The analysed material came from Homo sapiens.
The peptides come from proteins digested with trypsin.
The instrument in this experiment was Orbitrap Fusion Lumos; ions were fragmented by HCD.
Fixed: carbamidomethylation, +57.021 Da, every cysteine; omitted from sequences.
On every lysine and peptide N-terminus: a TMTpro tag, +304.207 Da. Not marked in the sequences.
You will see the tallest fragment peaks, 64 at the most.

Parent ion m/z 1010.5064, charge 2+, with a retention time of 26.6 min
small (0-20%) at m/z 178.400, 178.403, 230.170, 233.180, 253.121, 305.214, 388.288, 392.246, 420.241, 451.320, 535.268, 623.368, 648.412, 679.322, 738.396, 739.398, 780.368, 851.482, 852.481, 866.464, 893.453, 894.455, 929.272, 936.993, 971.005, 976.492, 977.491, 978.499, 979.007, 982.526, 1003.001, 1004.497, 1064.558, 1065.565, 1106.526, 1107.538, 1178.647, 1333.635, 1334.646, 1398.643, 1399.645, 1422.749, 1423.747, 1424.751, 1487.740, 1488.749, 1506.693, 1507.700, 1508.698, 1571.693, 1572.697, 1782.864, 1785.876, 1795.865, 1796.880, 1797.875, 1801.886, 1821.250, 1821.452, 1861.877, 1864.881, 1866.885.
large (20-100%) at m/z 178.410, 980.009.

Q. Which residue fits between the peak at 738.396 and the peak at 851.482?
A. Measured gap 113.086 versus residue mass 113.084: a match to leucine or isoleucine (L/I).

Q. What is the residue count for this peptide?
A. The peptide has 13 residues.

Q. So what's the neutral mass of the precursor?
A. Neutral mass = 2 × (m/z − 1.00728) = 2018.998 Da.

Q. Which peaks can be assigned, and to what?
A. 305.214 [whole tag], 392.246 [a1], 420.241 [b1], 451.320 [y1], 535.268 [b2], 623.368 [y3], 679.322 [b4], 738.396 [y4], 780.368 [b5], 851.482 [y5], 893.453 [b6], 976.492 [b7-CH4SO], 1333.635 [b10-CH4SO]

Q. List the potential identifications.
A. DDGSTLM[Oxidation]EIDGDK (confidence 99%)

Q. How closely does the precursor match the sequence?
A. Since the calculated m/z is 1010.5054, the error works out to +0.9 ppm.

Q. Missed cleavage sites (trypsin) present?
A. None.